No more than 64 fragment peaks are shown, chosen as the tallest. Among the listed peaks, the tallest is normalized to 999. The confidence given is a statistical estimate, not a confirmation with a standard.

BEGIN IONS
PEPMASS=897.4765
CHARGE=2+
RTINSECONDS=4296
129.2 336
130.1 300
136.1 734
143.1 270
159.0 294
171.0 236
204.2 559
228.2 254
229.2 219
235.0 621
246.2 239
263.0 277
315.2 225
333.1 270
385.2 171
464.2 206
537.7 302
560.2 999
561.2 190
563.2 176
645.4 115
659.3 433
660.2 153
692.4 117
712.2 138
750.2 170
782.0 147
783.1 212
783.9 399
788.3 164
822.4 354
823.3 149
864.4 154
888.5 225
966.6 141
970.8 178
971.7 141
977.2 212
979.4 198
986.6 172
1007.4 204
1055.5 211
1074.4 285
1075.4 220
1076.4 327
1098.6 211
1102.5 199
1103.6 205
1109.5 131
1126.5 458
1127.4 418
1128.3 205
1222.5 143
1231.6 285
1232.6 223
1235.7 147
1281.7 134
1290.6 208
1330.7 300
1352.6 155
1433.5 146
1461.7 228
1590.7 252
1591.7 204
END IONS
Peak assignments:
| m/z | ion |
|---|---|
| 204.2 | y2 +GK |
| 333.1 | y3 +E |
| 464.2 | y4 +M |
| 563.2 | y5 +V |
| 692.4 | y6 +E |
| 1076.4 | y9 +RLD |
| 1352.6 | y11 +LY |
| 783.9 | y13²⁺ +LT |
| 228.2 | b2 +IN |
| 1102.5 | b9 |
| 1231.6 | b10 +E |
| 1330.7 | b11 +V |
| 1461.7 | b12 +M |
| 1590.7 | b13 +E |
| 129.2 | y1-H2O |
| 315.2 | y3-H2O |
| 1222.5 | y10-NH3 |
| 888.5 | precursor-H2O²⁺ |
| 136.1 | imm Y |
| 1232.6 | b10 iso1 |
| 1591.7 | b13 iso1 |
Peptide call: INLTLYRLDEVMEGK, secure, 99%
Chemical formula: C79H132N20O25S | Mass error: -0.5 ppm | Neutral mass: 1792.938 Da | Residues whose order the peaks leave open: I1-N2, L3-T4, L5-Y6, R7-D9, G14-K15

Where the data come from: Digestion enzyme: trypsin. The peptide ions were fragmented by HCD; the mass spectrometer was Orbitrap Fusion. Expect fragment mass errors of up to 0.5 m/z.